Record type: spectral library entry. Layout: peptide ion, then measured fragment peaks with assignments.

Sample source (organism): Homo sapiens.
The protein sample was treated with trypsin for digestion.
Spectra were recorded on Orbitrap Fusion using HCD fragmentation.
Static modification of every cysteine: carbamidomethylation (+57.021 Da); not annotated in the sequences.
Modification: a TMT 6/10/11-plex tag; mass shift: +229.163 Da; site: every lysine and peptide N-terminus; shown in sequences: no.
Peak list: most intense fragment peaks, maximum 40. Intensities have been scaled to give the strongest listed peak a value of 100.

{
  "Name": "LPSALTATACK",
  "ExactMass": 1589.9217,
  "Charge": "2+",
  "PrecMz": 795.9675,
  "peakList": [[136.075, 4], [173.149, 4], [175.119, 3], [175.156, 4], [176.159, 5], [185.091, 2, "internal PS"], [186.153, 3], [188.159, 5], [229.162, 2], [230.170, 100, "intact tag"], [238.118, 4, "internal PSA-H2O"], [248.180, 4], [256.129, 7, "internal PSA"], [315.259, 38, "a1+"], [341.218, 3], [343.254, 46, "b1+"], [369.213, 4, "internal PSAL"], [376.275, 12, "y1+"], [457.251, 3], [527.339, 4, "b3+"], [536.305, 12, "y2+"], [570.384, 3, "a4+"], [598.377, 7, "b4+"], [607.343, 12, "y3+"], [708.390, 13, "y4+"], [711.458, 5, "b5+"], [779.425, 11, "y5+"], [812.510, 4, "b6+"], [880.475, 14, "y6+"], [883.540, 4, "b7+"], [984.591, 3, "b8+"], [993.557, 7, "y7+"], [1064.600, 4, "y8+"], [1091.552, 3], [1151.629, 5, "y9+"], [1230.670, 4, "y10-H2O+"], [1248.680, 37, "y10+"], [1361.758, 3], [1432.793, 5], [1433.796, 10]]
}
Confidence: almost certain

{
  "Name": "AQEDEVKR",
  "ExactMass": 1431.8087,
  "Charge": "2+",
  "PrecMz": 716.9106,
  "peakList": [[173.149, 9], [175.118, 41, "y1+"], [175.155, 10], [176.160, 12], [188.158, 8], [230.169, 100, "intact tag"], [248.180, 7], [273.212, 21, "a1+"], [301.206, 28, "b1+"], [331.216, 9], [429.266, 13, "b2+"], [446.244, 37], [558.305, 13, "b3+"], [559.323, 13], [576.350, 14], [629.851, 12, "b7++"], [631.449, 11, "y3+"], [638.358, 15], [638.858, 34], [673.334, 34, "b4+"], [686.893, 28], [695.894, 7], [707.900, 16, "p-H2O++"], [708.397, 87, "p-NH3++"], [743.455, 9, "y4-NH3+"], [760.486, 40, "y4+"], [802.377, 21, "b5+"], [875.512, 12, "y5+"], [901.447, 13, "b6+"], [1004.554, 8, "y6+"], [1101.566, 10], [1119.595, 9], [1132.611, 16, "y7+"], [1203.645, 17], [1215.641, 8], [1216.654, 10], [1257.664, 16], [1258.668, 39], [1274.688, 36], [1275.686, 97]]
}
Confidence: almost certain